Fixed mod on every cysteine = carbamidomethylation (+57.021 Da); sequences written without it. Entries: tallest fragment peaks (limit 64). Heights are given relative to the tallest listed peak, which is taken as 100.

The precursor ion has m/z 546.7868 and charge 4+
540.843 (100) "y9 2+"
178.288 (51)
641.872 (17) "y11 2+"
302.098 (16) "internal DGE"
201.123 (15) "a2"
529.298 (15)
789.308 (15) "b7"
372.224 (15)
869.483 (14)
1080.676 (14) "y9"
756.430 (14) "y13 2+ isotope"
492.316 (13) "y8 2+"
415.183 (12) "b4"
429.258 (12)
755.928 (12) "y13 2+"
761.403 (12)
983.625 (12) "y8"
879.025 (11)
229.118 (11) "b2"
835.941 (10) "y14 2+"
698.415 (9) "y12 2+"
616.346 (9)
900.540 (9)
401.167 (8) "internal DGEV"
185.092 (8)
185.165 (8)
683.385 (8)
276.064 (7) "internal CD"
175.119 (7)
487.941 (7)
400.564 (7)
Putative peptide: IDGEVCDLSDPPKLELQKK (0.90)
Modified residues: only the fixed ones | Formula: C94H158N24O33S | Calculated monoisotopic mass: 2183.1144 Da | Precursor error: +1.7 ppm | Explained intensity: 59% | Bonds covered: 8 of 18 | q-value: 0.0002 | Protein match: UvrABC system protein A (uvrA, Q8X5U9) | Taxon: Escherichia coli | Stretches of unproven order: I1-D2, G3-E4, S9-D10, P12-K19

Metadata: The sample comes from Escherichia coli. The sample: run type: fraction series; strain: K12; material: affinity pull-down eluate from cell lysate; genotype: SPA-tagged nusG; treatment: anti-FLAG pull-down, bait NusG; extract: sulfo-SDA crosslinked tryptic peptides, peptide size exclusion fraction; fraction: SEC fraction 08. Proteins were subjected to digestion with trypsin. The instrument in this experiment was Orbitrap Fusion Lumos.